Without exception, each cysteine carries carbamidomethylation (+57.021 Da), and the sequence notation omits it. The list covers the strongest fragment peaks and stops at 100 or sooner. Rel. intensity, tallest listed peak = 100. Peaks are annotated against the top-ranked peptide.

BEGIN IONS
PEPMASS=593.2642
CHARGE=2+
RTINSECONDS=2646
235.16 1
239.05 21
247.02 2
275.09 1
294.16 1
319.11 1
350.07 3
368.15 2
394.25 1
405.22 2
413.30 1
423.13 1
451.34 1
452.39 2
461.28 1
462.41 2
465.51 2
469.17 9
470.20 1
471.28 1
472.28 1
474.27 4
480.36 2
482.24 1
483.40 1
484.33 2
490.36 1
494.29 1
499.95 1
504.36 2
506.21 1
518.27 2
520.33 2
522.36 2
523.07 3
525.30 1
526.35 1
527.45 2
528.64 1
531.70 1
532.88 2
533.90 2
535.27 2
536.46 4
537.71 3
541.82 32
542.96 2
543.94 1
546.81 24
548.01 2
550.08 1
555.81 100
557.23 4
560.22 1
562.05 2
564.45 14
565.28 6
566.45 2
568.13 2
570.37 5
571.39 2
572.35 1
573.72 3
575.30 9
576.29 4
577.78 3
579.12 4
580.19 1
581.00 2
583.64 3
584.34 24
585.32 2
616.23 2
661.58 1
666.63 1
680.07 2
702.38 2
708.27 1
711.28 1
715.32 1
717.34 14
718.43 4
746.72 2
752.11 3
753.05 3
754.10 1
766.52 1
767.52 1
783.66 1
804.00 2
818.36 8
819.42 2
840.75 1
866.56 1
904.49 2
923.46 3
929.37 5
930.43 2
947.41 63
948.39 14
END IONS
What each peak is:
239.05,y2 +YG
368.15,y3 +E
469.17,y4 +T
923.46,y8
570.37,b5
717.34,b6 +F
818.36,b7 +T
947.41,b8 +E
555.81,b9²⁺ +Y
929.37,b8-H2O
546.81,b9-H2O²⁺
584.34,p-H2O²⁺
470.20,y4 isotope
571.39,b5 isotope
718.43,b6 isotope
819.42,b7 isotope
930.43,b8-H2O isotope
948.39,b8 isotope
Best match: DFAHVFTEYG (almost certain, 99%)
PTMs: none
Theoretical neutral mass: 1184.5138 Da
Neutral mass: 1184.514 Da

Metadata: Recorded for this sample: run type: standard; material: synthetic tryptic peptide pool. Instrument: Orbitrap Fusion ETD (fragmentation by CID). Fragment masses are of low resolution, good to about 0.5 m/z. Material: synthetic peptides.